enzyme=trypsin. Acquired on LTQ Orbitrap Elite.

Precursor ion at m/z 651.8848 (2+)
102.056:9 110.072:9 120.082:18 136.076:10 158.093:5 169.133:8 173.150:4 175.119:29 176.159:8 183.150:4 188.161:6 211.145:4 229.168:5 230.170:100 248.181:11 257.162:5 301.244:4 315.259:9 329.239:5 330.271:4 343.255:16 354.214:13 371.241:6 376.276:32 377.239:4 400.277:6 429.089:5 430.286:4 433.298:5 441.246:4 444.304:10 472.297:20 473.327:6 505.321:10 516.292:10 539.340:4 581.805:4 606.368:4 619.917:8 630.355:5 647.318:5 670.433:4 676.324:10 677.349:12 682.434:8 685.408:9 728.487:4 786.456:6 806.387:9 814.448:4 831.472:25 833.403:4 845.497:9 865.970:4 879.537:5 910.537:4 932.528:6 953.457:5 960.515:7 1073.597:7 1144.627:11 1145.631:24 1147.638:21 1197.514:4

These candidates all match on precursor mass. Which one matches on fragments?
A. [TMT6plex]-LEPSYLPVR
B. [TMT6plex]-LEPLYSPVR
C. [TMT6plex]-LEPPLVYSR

B fits best. Compare the matched b and y ions: 7 for A, 9 for B and 5 for C.

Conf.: confident
Annotated peaks: 102.06 imm(E); 136.08 imm(Y); 158.09 y1-NH3+; 175.12 y1+; 230.17 tag ion; 257.16 y2-NH3+; 315.26 a1+; 343.26 b1+; 354.21 y3-NH3+; 371.24 y3+; 441.25 y4-NH3+; 444.30 a2+; 472.30 b2+; 682.43 b4+; 814.45 y7-NH3+; 831.47 y7+; 845.50 b5+; 932.53 b6+; 960.52 y8+